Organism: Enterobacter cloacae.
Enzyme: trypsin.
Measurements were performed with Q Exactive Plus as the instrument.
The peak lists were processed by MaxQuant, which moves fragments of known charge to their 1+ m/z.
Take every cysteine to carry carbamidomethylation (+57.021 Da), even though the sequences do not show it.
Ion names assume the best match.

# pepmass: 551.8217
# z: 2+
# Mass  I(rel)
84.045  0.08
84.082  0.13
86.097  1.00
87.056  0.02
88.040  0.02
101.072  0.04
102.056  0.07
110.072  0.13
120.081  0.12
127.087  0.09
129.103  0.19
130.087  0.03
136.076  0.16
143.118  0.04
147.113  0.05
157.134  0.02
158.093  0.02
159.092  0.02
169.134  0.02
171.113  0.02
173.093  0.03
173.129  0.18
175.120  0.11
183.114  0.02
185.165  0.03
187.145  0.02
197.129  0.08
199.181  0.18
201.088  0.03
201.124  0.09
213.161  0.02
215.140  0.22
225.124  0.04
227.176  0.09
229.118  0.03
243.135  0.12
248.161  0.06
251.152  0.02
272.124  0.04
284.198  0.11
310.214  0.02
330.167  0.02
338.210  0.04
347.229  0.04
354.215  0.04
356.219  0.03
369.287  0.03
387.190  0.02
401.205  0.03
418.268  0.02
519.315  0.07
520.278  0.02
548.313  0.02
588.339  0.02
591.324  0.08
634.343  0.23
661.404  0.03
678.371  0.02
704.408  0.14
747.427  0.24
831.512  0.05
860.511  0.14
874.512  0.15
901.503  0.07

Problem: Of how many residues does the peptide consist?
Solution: Number of residues: 10.

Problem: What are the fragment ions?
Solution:
147.113 → y1
248.161 → y2
347.229 → y3
418.268 → y4
519.315 → y5
634.343 → y6
747.427 → y7
860.511 → y8
243.135 → b2
356.219 → b3
129.103 → y1-H2O
130.087 → y1-NH3
225.124 → b2-H2O
338.210 → b3-H2O
102.056 → a1
215.140 → a2
143.118 → internal AV-CO
171.113 → internal AV
173.093 → internal TA
173.129 → internal VT-CO
183.114 → internal VT-H2O
199.181 → internal LL-CO
201.124 → internal VT
227.176 → internal LL
229.118 → internal LD
330.167 → internal LDT
387.190 → internal DTAV
401.205 → internal LDTA
84.045 → immonium E-H2O
84.082 → immonium K-NH3
86.097 → immonium L/I
88.040 → immonium D

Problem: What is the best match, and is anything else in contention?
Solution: ELLLDTAVTK
Reliability: very strong, 99%

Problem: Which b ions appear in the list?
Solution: b2 and b3.

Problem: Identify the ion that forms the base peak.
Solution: At m/z 86.097 the ion is immonium L/I, which denotes the immonium ion of leucine or isoleucine.

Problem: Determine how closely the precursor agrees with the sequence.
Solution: Taking 551.8213 as the calculated m/z, the error equals +0.6 ppm.